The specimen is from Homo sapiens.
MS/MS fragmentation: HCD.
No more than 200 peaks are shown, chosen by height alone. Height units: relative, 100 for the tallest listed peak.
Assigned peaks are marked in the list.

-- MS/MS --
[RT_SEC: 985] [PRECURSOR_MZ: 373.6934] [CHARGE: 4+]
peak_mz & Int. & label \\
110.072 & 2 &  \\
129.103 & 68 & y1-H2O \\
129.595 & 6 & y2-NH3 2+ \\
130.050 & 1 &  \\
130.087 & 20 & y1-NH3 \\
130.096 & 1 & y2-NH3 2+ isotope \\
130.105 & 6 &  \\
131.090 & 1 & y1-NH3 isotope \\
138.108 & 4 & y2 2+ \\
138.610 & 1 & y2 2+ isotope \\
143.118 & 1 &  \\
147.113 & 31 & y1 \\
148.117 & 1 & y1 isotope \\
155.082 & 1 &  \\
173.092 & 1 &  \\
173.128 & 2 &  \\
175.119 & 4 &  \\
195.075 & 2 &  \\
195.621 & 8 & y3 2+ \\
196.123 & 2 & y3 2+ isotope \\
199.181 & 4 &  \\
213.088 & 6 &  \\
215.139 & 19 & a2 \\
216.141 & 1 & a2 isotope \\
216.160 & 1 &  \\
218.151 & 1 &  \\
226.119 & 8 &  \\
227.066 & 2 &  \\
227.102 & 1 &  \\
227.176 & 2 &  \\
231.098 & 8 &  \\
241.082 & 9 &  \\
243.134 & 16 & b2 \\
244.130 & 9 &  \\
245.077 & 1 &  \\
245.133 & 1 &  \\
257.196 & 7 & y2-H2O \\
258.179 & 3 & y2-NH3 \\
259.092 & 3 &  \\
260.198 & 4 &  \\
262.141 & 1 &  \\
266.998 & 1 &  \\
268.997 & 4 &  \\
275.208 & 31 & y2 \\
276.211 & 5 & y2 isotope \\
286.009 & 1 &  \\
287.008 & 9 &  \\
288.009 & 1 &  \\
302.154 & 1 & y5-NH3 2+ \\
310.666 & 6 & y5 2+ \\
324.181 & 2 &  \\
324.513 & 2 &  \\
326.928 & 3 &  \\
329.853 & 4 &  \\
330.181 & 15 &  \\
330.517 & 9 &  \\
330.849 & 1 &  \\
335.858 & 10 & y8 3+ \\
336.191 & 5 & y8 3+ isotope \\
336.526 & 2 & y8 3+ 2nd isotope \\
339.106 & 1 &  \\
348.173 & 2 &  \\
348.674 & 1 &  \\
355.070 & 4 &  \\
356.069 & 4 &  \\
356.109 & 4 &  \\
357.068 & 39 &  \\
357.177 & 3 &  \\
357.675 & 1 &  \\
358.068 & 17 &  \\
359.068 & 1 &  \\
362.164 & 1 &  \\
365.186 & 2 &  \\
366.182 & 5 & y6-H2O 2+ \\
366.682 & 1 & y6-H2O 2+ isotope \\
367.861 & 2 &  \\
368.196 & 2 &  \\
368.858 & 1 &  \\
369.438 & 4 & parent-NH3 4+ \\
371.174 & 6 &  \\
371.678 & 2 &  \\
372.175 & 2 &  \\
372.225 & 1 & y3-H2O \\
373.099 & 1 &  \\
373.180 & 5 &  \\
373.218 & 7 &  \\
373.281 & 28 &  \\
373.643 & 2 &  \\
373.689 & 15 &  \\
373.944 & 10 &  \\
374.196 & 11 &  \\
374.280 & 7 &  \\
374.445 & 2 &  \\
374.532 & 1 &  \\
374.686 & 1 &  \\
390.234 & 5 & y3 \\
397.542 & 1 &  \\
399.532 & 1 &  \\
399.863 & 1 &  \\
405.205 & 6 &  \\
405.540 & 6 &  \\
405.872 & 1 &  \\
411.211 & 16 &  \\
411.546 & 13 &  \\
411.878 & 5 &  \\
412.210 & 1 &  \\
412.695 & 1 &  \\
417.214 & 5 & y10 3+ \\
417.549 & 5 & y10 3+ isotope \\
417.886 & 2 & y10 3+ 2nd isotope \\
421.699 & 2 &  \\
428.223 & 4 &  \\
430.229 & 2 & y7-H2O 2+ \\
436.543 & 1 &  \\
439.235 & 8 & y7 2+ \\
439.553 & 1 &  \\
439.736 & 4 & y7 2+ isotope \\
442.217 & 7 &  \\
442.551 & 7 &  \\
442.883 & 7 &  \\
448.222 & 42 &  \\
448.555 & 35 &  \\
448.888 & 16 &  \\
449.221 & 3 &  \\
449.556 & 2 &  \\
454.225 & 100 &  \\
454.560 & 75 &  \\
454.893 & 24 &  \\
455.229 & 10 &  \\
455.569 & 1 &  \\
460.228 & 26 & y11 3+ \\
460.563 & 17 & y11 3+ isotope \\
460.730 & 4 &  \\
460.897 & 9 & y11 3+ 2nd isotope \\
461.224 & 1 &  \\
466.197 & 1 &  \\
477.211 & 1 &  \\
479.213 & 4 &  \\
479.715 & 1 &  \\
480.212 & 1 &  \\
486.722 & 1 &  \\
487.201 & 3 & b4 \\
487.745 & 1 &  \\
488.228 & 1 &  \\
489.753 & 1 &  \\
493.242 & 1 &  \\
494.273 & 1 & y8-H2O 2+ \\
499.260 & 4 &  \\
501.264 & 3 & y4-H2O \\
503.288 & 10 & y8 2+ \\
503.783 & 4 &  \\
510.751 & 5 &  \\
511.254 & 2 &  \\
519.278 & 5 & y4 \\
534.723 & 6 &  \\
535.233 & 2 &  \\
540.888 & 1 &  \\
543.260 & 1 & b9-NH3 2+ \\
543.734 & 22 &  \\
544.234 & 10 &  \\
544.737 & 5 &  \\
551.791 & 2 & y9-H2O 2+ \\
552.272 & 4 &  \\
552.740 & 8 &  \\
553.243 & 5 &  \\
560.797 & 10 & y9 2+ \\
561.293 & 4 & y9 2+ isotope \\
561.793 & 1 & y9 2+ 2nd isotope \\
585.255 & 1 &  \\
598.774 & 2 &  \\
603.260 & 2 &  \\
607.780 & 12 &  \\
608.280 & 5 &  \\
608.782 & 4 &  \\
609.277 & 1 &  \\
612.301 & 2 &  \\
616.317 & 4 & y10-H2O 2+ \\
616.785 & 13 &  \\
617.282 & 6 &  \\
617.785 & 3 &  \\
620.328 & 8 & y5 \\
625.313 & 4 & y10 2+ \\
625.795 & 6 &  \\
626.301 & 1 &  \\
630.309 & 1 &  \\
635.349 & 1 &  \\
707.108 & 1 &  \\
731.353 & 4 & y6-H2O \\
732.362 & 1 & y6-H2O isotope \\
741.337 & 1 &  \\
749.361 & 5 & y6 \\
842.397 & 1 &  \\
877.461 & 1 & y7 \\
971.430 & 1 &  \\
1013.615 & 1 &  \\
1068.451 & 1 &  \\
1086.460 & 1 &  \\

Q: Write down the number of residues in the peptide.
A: 12 residues long.

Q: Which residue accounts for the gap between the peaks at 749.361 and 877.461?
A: The match is lysine (K): gap 128.100, residue mass 128.095.

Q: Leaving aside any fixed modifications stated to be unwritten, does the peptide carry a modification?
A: No.

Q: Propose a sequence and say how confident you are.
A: IEEDKKETEDKK [99%]

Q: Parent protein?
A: Histone deacetylase 2 (HDAC2, Q92769), residues 447 to 458.

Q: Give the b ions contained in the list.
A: b2 and b4.